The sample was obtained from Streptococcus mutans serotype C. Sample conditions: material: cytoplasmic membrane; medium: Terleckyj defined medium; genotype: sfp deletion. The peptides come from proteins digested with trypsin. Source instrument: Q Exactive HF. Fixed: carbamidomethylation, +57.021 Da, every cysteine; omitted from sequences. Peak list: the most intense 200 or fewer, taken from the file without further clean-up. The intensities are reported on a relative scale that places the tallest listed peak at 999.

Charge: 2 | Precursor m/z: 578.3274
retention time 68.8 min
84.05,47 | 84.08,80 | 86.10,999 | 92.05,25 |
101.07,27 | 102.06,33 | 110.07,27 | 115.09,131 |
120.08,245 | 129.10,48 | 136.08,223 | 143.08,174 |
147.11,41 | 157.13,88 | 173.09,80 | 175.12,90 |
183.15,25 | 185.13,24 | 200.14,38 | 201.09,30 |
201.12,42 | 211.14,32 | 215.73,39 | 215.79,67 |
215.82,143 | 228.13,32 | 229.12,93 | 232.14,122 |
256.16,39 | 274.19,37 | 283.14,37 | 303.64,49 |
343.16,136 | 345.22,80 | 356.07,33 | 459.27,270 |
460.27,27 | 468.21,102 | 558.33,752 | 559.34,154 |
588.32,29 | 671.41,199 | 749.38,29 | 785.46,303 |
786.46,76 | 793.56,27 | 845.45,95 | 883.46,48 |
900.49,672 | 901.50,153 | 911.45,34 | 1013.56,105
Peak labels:
- y1 +R, 175.12
- y2 +G, 232.14
- y3 +L, 345.22
- y4 +N, 459.27
- y5 +V, 558.33
- y6 +I, 671.41
- y7 +N, 785.46
- y8 +D, 900.49
- y9 +I, 1013.56
- b2 +AA, 143.08
- b3 +I, 256.16
- y8-NH3, 883.46
- b5-NH3, 468.21
- a2, 115.09
- internal AI-CO, 157.13
- internal AI, 185.13
- internal NI-CO, 200.14
- internal ID-CO, 201.12
- internal NI, 228.13
- internal ID, 229.12
- internal IDN, 343.16
- immonium L/I, 86.10
- y4+i, 460.27
- y5+i, 559.34
- y7+i, 786.46
Proposed peptide: AAIDNIVNLGR (prob. 99%)
Modified residues: none
Error: -0.5 ppm
Matched intensity: 73%
Cleavages seen: 9 of 10
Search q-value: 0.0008
Protein: Bifunctional protein PyrR (pyrR, Q8DUP7)
Location: 108-118
Species: Streptococcus mutans